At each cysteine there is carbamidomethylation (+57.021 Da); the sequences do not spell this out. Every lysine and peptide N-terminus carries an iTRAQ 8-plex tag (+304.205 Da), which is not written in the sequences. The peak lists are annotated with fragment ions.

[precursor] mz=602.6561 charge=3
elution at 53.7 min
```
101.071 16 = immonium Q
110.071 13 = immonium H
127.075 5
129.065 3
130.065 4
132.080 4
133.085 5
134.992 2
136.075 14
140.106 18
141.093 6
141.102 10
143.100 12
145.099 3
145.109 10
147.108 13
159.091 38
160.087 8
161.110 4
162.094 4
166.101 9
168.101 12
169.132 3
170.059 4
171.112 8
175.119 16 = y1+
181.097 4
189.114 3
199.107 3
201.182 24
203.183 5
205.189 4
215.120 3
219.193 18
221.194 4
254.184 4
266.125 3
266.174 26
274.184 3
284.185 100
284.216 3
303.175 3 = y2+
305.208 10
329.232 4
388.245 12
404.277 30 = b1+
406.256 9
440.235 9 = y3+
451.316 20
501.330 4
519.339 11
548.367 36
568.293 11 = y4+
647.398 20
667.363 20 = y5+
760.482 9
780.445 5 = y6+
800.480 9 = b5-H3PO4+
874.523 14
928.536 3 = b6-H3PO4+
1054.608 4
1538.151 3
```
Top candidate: VLS[Phospho]VDQIVQHQR
Match probability: 99%
Mods: phosphorylation on S3 | Calculated monoisotopic mass: 1804.9504 Da | Matched intensity: 19% | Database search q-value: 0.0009 | Protein: RBR-type E3 ubiquitin transferase (Dmel\CG12362, Q9VT94)

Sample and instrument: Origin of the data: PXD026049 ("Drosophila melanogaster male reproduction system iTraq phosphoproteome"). Source organism: Drosophila melanogaster. Male reproductive systems (testis, accessory gland, ejaculatory duct and bulb) dissected; proteins extracted, digested, iTRAQ-labelled, phosphopeptides enriched with TiO2; LC-MS/MS on Q Exactive HF. Experimental condition: material: male reproductive system (testis, accessory gland, ejaculatory duct, ejaculatory bulb); extract: TiO2 phosphopeptide enrichment; mixed conditions: Wolbachia wMel-infected and uninfected males, 3 replicates each. The peptides result from digestion with trypsin. Recorded with HCD fragmentation (instrument: Q Exactive HF).